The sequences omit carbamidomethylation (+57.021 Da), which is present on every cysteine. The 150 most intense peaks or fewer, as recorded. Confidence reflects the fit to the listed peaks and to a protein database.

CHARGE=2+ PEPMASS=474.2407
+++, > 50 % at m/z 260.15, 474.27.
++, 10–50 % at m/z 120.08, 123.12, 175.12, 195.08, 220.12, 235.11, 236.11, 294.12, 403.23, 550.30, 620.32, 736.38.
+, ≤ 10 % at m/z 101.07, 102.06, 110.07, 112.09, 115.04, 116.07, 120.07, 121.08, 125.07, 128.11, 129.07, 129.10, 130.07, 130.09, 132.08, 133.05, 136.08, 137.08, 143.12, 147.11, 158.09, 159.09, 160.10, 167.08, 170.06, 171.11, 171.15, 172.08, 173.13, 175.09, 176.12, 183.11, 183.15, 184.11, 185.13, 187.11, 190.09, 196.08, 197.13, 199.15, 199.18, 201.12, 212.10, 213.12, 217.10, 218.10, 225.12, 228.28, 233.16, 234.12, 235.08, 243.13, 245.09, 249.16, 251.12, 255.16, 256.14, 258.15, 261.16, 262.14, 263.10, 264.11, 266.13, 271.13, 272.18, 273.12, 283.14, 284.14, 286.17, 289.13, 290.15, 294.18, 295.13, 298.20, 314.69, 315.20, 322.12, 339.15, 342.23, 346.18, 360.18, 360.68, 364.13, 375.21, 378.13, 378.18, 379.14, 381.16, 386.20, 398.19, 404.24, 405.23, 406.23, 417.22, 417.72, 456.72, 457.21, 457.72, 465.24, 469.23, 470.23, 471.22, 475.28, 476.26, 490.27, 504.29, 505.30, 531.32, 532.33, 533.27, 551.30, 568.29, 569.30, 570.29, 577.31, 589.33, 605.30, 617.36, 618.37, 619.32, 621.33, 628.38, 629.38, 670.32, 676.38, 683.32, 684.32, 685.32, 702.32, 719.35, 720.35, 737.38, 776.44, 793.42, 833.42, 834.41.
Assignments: 112.09 = immonium R-NH3 | 120.08 = immonium F | 121.08 = immonium F 13C | 158.09 = y(1)-NH3 | 159.09 = immonium W | 160.10 = immonium W 13C | 175.12 = y(1) | 176.12 = y(1) 13C | 184.11 = a(2) | 195.08 = b(2)-NH3 | 196.08 = b(2)-NH3 13C | 212.10 = b(2) | 273.12 = y(2)-NH3 | 290.15 = y(2) | 360.18 = y(5)-NH3^2+ | 360.68 = y(5)-NH3^2+ 13C | 381.16 = b(3)-NH3 | 386.20 = y(3)-NH3 | 398.19 = b(3) | 403.23 = y(3) | 404.24 = y(3) 13C | 417.22 = y(6)^2+ | 417.72 = y(6)^2+ 13C | 465.24 = precursor-H2O^2+ | 533.27 = y(4)-NH3 | 550.30 = y(4) | 551.30 = y(4) 13C | 719.35 = y(5)-NH3 | 720.35 = y(5)-NH3 13C | 736.38 = y(5) | 737.38 = y(5) 13C
Plausible peptides:
* NPWFLDR - 0.99
PTMs: none | Elemental formula: C45H62N12O11 | Calculated mass: 946.4661 Da | Explained intensity: 28% | Source protein: UDP-glucuronosyltransferase (UGT44A1, G9LPV9) | Location: 186-192 | Stretches of unproven order: none
Another precursor seems to contribute: DFDVFM[Oxidation]R (2+), giving 263.10 = b(2) | 378.13 = b(3) | 469.23 = y(3) | 568.29 = y(4) | 683.32 = y(5)

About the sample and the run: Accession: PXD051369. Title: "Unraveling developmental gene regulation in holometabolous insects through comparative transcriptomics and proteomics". This sample is of Bombyx mori origin. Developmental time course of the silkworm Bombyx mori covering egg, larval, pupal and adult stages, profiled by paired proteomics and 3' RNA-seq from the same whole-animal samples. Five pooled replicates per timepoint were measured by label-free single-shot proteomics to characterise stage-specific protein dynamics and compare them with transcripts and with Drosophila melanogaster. The sample: material: whole animal; time: pupa, day 3 post-pupation; stage: pupa. Protease: trypsin. The spectra come from Orbitrap Exploris 480, and fragmentation was by HCD.